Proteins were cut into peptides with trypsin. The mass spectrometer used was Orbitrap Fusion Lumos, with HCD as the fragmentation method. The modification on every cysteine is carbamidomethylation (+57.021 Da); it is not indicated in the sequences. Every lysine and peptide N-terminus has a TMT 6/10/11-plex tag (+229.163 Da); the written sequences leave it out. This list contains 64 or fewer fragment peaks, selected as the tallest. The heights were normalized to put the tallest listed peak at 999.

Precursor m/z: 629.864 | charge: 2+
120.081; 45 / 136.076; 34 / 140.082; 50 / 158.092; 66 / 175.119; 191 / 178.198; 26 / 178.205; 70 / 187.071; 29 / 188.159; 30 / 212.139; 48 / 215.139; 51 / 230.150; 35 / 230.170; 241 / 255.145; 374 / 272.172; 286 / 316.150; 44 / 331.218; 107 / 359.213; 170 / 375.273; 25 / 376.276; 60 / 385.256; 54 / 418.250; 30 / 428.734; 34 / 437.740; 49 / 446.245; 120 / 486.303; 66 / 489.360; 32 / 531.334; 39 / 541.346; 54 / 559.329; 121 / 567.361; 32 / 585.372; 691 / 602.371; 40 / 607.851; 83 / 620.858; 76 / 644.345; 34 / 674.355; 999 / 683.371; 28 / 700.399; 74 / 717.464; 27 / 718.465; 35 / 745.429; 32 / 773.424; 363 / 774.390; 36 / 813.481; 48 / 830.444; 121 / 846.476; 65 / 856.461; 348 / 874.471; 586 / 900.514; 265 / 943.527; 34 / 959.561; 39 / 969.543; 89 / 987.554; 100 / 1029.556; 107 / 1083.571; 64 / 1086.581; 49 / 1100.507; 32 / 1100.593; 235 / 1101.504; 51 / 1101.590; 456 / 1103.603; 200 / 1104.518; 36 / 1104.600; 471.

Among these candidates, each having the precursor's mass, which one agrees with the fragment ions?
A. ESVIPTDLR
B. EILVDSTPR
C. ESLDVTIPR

Best fit: C
Tally of matched b and y ions: 5 for A, 7 for B and 15 for C.

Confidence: 99%
Interpreted peaks: y1-NH3 at 158.092, y1 at 175.119, int TI at 215.139, tag ion at 230.170, y2-NH3 at 255.145, y2 at 272.172, int SLD at 316.150, a1 at 331.218, b1 at 359.213, y3 at 385.256, a2 at 418.250, b2 at 446.245, y4 at 486.303, a3 at 531.334, b3 at 559.329, y5-H2O at 567.361, y5 at 585.372, prec-H2O^2 at 620.858, b4 at 674.355, y6-NH3 at 683.371, y6 at 700.399, a5 at 745.429, b5 at 773.424, y7 at 813.481, a6 at 846.476, b6-H2O at 856.461, b6 at 874.471, y8 at 900.514, a7 at 959.561, b7-H2O at 969.543, b7 at 987.554